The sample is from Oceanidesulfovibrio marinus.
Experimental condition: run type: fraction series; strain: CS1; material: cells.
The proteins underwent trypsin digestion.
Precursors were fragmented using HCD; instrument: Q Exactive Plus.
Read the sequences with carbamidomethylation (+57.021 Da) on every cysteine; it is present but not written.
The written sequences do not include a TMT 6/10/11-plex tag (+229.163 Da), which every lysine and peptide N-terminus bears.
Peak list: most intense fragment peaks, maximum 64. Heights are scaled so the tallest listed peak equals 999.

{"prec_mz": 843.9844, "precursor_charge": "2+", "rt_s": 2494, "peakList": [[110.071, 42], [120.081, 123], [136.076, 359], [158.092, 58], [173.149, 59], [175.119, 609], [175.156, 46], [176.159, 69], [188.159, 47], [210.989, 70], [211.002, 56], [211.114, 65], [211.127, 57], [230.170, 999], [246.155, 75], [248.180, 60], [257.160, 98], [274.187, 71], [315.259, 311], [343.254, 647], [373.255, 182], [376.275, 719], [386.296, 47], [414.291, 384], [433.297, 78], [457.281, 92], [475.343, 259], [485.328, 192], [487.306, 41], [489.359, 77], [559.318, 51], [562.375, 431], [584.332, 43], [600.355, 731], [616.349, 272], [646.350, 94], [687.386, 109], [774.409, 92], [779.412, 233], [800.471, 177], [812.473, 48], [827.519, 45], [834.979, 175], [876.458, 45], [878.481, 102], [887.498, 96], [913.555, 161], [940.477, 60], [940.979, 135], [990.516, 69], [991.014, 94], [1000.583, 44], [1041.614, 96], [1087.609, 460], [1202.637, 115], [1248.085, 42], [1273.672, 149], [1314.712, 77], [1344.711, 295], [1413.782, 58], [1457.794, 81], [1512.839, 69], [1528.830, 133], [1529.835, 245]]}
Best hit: LAADSLLQSGEVVR, 99%
Modified residues: only the fixed ones
Molecular formula: C70[13C]4H128N19[15N]O24
Monoisotopic mass: 1685.9515 Da
Share of listed intensity explained: 60%
Bonds covered: 12 of 13
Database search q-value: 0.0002
From protein: LysR family transcriptional regulator (DQK91_15985, A0A6P1ZDB4)
Residues: 245-258
Species: Oceanidesulfovibrio marinus
Measured neutral mass: 1685.954 Da
Assignments:
* 158.092 = y1-NH3
* 175.119 = y1
* 230.170 = tag ion
* 257.160 = y2-NH3
* 274.187 = y2
* 315.259 = a1
* 343.254 = b1
* 373.255 = y3
* 386.296 = a2
* 414.291 = b2
* 485.328 = b3
* 559.318 = y5
* 600.355 = b4
* 646.350 = y6
* 687.386 = b5
* 774.409 = y7
* 800.471 = b6
* 834.979 = prec-H2O 2+
* 887.498 = y8
* 913.555 = b7
* 1000.583 = y9
* 1041.614 = b8
* 1087.609 = y10
* 1202.637 = y11
* 1273.672 = y12
* 1314.712 = b11
* 1344.711 = y13
* 1413.782 = b12
* 1512.839 = b13